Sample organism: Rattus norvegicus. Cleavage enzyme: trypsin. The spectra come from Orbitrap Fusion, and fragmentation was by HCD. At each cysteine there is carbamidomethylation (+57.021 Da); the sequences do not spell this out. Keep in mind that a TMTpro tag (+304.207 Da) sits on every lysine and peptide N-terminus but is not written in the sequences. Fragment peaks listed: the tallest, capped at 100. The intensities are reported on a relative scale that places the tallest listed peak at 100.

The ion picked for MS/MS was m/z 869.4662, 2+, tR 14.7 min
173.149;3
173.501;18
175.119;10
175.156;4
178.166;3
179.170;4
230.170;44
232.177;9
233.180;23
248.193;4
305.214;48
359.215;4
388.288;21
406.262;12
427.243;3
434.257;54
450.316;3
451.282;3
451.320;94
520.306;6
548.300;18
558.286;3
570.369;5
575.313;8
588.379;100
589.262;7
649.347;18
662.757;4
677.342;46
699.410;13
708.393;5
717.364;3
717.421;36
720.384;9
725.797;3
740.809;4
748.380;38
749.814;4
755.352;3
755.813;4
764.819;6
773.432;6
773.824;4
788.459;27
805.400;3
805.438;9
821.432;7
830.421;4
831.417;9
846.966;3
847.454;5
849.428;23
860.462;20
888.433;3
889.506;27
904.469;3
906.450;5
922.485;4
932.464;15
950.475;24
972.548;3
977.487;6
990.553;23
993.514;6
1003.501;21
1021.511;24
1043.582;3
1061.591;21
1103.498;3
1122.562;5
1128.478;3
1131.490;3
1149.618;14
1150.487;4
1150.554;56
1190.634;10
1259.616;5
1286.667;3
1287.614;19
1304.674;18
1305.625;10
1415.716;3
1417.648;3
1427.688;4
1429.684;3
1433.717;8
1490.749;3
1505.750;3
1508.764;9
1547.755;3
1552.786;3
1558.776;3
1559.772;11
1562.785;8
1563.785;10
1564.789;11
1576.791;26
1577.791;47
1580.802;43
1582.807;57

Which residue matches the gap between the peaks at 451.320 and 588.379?
The observed gap, 137.059, agrees with the residue mass of histidine (H), 137.059.

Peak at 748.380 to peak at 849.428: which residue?
Gap 101.048: threonine (T), residue mass 101.048.

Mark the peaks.
451.320	y1
588.379	y2
717.421	y3
788.459	y4
889.506	y5
990.553	y6
1061.591	y7
1190.634	y8
1304.674	y9
434.257	b1
548.300	b2
677.342	b3
748.380	b4
849.428	b5
950.475	b6
1021.511	b7
1150.554	b8
1287.614	b9
570.369	y2-H2O
699.410	y3-H2O
972.548	y6-H2O
1043.582	y7-H2O
1286.667	y9-H2O
831.417	b5-H2O
932.464	b6-H2O
1003.501	b7-H2O
406.262	a1
520.306	a2
649.347	a3
720.384	a4
821.432	a5
922.485	a6
993.514	a7
1122.562	a8
1259.616	a9
860.462	precursor-H2O++
305.214	tag ion

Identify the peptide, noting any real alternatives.
ENEATTAEHK
ID confidence: confident, 99%
Other candidates: none

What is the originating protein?
BTB/POZ domain-containing protein 8 (Btbd8, D4A0X3), residues 1448 to 1457 (other genes whose proteins hold it: 1).

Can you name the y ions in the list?
y1, y2, y3, y4, y5, y6, y7, y8 and y9.

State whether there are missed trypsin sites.
The peptide contains none.

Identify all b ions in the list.
b1, b2, b3, b4, b5, b6, b7, b8 and b9.